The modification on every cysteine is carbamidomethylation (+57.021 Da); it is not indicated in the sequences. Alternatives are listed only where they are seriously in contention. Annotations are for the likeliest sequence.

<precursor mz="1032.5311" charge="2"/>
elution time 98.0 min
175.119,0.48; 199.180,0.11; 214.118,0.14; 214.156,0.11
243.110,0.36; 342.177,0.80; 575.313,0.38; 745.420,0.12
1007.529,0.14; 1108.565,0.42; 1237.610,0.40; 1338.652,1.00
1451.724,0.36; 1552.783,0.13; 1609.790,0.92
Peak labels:
| m/z | ion |
|---|---|
| 175.119 | y1 |
| 575.313 | y5 |
| 745.420 | y7 |
| 1108.565 | y10 |
| 1237.610 | y11 |
| 1338.652 | y12 |
| 1451.724 | y13 |
| 1552.783 | y14 |
| 1609.790 | y15 |
| 214.118 | b2 |
| 342.177 | b3 |
| 243.110 | int. NQ |
Plausible peptides:
- VNQIGTLTETFDAVSLAQ(deam)R (very likely, 95%)
Molecular formula: C89H146N24O32; Precursor mass error: -2.8 ppm; Explained intensity: 94%; Backbone bonds with an ion: 11 of 18; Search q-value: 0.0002; Protein: Phosphopyruvate hydratase (eno, A0ACD4B373); Neutral mass: 2063.048 Da

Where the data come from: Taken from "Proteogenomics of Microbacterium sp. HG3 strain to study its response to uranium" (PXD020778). The sample is from Microbacterium sp. The study examines the proteome of Microbacterium sp. HG3 exposed to 10 µM uranyl nitrate compared with unexposed control cultures. Samples were taken 30 min, 4 h and 24 h after exposure, and spectra were searched against a protein database derived from the strain's complete genome. Recorded for this sample: strain: HG3. Proteins were digested with trypsin. What were the spectra measured on? Q Exactive HF.